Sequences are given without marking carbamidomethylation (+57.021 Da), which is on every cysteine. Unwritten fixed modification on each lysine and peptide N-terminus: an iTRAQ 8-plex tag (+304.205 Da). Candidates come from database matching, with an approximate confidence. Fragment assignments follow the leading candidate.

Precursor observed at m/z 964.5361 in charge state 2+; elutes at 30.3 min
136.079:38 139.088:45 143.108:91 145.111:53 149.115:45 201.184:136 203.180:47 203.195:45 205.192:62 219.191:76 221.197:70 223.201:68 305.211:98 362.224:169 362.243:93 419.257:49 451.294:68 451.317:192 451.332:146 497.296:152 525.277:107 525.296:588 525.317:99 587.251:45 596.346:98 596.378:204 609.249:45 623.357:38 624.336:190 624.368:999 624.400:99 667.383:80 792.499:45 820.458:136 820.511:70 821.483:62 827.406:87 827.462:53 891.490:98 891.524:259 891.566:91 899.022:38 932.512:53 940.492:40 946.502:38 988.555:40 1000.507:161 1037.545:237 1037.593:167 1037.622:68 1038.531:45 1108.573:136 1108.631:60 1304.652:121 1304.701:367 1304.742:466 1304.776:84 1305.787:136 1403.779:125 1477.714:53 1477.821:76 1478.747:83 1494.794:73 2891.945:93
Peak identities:
305.211  whole tag
451.317  y1
497.296  a2
525.296  b2
596.378  a3
624.368  b3
667.383  y3
827.406  y4
891.524  b6
940.492  y5
988.555  b7
1037.545  y6
1108.573  y7
1304.701  y9
1403.779  y10
Hits:
  GYVPVAPICTDK 0.99
Calculated monoisotopic mass: 1927.0698 Da
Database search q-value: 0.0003
Taxon: Felis catus
Measured neutral mass: 1927.058 Da

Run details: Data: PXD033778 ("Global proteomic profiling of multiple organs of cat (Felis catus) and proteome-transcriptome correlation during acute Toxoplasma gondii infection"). Sample origin: Felis catus. Experimental condition: time: 7 days post-infection. Enzyme: trypsin. Instrument used: TripleTOF 5600.